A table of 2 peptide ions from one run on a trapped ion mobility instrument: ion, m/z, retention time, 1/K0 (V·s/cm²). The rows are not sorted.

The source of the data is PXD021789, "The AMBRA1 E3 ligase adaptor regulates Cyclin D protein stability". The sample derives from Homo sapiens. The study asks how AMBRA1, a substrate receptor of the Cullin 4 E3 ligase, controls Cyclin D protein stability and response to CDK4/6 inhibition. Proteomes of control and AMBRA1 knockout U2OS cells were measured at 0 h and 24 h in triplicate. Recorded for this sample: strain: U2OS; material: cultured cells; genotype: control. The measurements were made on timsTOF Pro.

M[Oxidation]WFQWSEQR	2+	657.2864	20.9	0.951
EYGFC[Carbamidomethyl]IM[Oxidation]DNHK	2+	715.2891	13.4	0.999